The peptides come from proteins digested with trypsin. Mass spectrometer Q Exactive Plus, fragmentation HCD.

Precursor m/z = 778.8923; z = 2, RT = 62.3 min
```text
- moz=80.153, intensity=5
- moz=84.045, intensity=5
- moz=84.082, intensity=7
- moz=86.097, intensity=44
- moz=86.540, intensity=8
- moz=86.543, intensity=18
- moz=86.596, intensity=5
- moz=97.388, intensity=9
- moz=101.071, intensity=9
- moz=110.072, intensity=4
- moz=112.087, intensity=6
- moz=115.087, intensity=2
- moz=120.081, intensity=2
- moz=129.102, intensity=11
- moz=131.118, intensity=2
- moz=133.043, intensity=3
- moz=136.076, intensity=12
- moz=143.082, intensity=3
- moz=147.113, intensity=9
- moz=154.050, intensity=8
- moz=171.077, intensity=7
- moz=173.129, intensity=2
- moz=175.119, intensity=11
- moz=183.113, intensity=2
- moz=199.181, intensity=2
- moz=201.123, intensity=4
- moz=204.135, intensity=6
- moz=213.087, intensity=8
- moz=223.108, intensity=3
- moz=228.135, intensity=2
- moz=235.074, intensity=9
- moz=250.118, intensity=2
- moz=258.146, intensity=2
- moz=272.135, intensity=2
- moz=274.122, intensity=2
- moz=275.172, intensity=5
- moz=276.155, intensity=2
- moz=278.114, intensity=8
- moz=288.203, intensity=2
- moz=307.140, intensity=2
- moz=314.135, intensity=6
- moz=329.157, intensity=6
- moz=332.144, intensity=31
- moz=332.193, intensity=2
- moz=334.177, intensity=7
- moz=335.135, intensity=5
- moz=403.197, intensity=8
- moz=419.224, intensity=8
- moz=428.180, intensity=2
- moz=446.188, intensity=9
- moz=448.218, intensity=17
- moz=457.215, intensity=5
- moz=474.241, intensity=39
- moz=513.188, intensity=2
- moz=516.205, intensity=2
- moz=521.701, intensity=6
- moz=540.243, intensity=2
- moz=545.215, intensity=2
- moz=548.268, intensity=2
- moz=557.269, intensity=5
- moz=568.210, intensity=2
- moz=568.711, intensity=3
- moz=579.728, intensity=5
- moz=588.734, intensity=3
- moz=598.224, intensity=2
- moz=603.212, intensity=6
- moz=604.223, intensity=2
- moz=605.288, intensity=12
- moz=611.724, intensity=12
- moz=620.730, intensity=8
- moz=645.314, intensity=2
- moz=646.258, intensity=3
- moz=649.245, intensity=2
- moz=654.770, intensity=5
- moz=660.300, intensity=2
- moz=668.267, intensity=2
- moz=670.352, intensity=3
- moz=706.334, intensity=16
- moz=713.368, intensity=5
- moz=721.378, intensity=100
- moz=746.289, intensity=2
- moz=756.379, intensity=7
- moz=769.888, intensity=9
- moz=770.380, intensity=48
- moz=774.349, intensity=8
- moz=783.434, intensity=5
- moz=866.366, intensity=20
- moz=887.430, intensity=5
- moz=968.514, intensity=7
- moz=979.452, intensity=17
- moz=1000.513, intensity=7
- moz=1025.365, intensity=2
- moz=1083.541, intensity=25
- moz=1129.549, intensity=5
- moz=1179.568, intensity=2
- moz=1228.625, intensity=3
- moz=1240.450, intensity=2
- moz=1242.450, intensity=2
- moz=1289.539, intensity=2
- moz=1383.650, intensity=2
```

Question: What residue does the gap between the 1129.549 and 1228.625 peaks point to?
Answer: The peaks are 99.076 apart, matching valine (V) with residue mass 99.068.

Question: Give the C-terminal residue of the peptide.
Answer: Arginine, symbol R.

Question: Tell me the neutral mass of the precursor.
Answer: Take the m/z, subtract 1.00728, multiply what remains by 2, and you get 1555.770 Da.

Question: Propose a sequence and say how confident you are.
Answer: N[+0.9840]GRVEIIANDQGNR
Confidence: confident
Could also be: none in contention

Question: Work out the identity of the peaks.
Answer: imm E-18 = 84.045; imm L/I = 86.097; imm Q = 101.071; imm R-17 = 112.087; y1 = 175.119; y2-17 = 272.135; b3 = 329.157; b8-17(2+) = 419.224; y4-17 = 457.215; y4 = 474.241; b5-17 = 540.243; b5 = 557.269; b6 = 670.352; y13(2+) = 721.378; precursor-18(2+) = 769.888; precursor-17(2+) = 770.380; y7 = 774.349; b7 = 783.434; y8 = 887.430; b9 = 968.514; y9 = 1000.513; b10 = 1083.541; y10 = 1129.549; y11 = 1228.625

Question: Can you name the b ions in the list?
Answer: b3, b5, b6, b7, b9 and b10.

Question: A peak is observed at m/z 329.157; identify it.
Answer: m/z: 329.157 | Ion: b3 | Description: the first 3 residues (NGR), charge 1+

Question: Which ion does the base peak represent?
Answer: The ion y13(2+) accounts for m/z 721.378: the last 13 residues (GRVEIIANDQGNR), charge 2+.

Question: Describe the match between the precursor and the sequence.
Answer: Compared with the calculated m/z (778.8924), the error amounts to -0.2 ppm.